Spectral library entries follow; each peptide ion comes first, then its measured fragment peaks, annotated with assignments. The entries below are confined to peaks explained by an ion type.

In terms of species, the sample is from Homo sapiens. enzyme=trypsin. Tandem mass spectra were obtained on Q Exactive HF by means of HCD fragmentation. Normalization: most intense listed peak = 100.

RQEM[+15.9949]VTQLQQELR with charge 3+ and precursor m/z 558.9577
* 158.09 (7) "y1-17"
* 175.12 (100) "y1"
* 281.13 (18) "b4^2"
* 288.20 (18) "y2"
* 372.18 (16) "b6-18^2"
* 381.18 (18) "b6^2"
* 414.21 (18) "b3"
* 417.25 (11) "y3"
* 528.28 (7) "y4-17"
* 545.30 (33) "y4"
* 561.24 (37) "b4"
* 632.32 (17) "a5"
* 655.35 (10) "y5-18"
* 656.34 (17) "y5-17"
* 660.31 (23) "b5"
* 673.36 (47) "y5"
* 743.35 (14) "b6-18"
* 761.36 (12) "b6"
* 786.45 (42) "y6"
* 825.42 (8) "b7-64"
* 897.48 (10) "y7-17"
* 914.50 (21) "y7"
* 1015.55 (8) "y8"
Assignment confidence: 99%

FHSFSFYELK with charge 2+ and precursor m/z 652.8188
* 120.08 (64) "imm. F"
* 129.10 (21) "y1-18"
* 130.09 (11) "y1-17"
* 136.08 (100) "imm. Y"
* 147.11 (20) "y1"
* 257.14 (16) "a2"
* 260.20 (15) "y2"
* 285.13 (44) "b2"
* 372.17 (5) "b3"
* 552.30 (4) "y4"
* 570.28 (6) "y9-18^2"
* 579.28 (9) "y9^2"
* 933.47 (5) "y7"
* 1020.50 (21) "y8"
Assignment confidence: 99%

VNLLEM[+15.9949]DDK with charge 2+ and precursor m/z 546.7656
* 129.10 (74) "y1-18"
* 130.09 (37) "y1-17"
* 147.11 (70) "y1"
* 186.12 (13) "a2"
* 197.09 (23) "b2-17"
* 214.12 (100) "b2"
* 262.14 (24) "y2"
* 327.20 (18) "b3"
* 377.17 (12) "y3"
* 460.20 (13) "y4-64"
* 524.20 (16) "y4"
* 589.25 (25) "y5-64"
* 635.23 (15) "y5-18"
* 653.25 (44) "y5"
* 702.33 (33) "y6-64"
* 766.33 (42) "y6"
* 815.42 (32) "y7-64"
* 879.41 (30) "y7"
* 929.45 (16) "y8-64"
* 976.43 (8) "y8-17"
* 993.45 (16) "y8"
Assignment confidence: 99%